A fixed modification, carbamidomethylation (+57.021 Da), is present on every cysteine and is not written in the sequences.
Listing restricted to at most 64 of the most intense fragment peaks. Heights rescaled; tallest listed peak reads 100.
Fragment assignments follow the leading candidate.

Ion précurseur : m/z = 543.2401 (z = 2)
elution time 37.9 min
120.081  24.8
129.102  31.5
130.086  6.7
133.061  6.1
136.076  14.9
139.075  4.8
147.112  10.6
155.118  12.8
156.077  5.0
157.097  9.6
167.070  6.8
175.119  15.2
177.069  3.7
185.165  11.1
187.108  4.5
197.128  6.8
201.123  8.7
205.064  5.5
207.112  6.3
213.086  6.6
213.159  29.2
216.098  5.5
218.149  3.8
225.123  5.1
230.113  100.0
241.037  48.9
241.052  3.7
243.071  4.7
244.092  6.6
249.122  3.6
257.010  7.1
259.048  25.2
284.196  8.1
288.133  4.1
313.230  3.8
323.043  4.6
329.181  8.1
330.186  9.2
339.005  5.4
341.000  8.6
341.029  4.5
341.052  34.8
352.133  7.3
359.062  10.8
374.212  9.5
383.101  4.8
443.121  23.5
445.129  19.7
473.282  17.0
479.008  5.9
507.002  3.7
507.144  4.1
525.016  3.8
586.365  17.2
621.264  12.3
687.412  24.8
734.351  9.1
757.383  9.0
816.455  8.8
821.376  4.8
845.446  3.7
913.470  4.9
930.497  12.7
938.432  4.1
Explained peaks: 129.102 (y1-H2O+); 120.081 (imm(F)); 621.264 (y5+); 147.112 (y1+); 734.351 (y6+); 201.123 (y2-NH3+); 329.181 (y3-H2O+); 352.133 (b3+); 130.086 (y1-NH3+); 205.064 (b2+); 288.133 (b3-CH4SO+); 938.432 (y8+); 218.149 (y2+); 177.069 (a2+)
Matches:
1. M(+15.99)GFLCNEAK [90%]
Modifications: oxidation on M1 | Error: -2.3 ppm | Matched intensity: 18% | Cleavages seen: 6 of 8 | Organism: Homo sapiens | Peptide ends: one end was not made by the enzyme

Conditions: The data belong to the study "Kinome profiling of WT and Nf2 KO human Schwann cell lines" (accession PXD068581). Organism(s): Homo sapiens. Experimental condition: strain: hTERT ipn02.3 2lambda Schwann cell line; material: cultured Schwann cells; genotype: NF2 knockout; clone: NF2 knockout clone 3; medium: DMEM with 10% fetal bovine serum; extract: multiplexed kinase inhibitor bead (MIB) enrichment. Protein cleavage by trypsin. Setup: Q Exactive HF, HCD.